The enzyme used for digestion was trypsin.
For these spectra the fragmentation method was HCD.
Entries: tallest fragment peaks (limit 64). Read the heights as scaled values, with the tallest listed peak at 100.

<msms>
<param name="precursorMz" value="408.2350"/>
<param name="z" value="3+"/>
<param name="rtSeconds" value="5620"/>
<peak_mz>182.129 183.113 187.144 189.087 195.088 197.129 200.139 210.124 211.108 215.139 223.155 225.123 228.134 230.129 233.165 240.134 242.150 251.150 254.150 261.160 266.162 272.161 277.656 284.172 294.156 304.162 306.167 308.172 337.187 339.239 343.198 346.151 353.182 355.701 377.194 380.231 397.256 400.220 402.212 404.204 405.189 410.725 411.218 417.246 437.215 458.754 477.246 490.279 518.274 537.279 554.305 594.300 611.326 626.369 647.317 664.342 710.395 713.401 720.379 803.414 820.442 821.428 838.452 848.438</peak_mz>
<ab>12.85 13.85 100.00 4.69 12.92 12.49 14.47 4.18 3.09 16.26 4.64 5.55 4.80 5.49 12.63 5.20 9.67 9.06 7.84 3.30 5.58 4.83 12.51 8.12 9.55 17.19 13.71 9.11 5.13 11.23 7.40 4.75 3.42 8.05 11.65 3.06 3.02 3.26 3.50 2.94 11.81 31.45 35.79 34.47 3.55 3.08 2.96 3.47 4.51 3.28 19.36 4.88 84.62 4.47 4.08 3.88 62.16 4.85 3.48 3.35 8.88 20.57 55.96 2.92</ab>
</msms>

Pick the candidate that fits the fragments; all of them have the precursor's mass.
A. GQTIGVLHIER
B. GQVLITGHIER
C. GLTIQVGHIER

C

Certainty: 0.99
Fragment matches: 187.144 LT-CO internal, 195.088 GH internal, 197.129 LT-H2O internal, 200.139 QV-CO internal, 215.139 LT internal, 223.155 HI-CO internal, 228.134 QV internal, 242.150 IQ internal, 251.150 HI internal, 254.150 b3-H2O, 272.161 b3, 277.656 y4 2+, 294.156 VGH internal, 304.162 y2, 306.167 y5 2+, 308.172 GHI internal, 343.198 TIQ internal, 355.701 y6 2+, 400.220 y3-NH3, 410.725 y7-H2O 2+, 411.218 y7-NH3 2+, 417.246 y3, 437.215 GHIE internal, 537.279 y4-NH3, 554.305 y4, 594.300 y5-NH3, 611.326 y5, 710.395 y6, 820.442 y7-H2O, 821.428 y7-NH3, 838.452 y7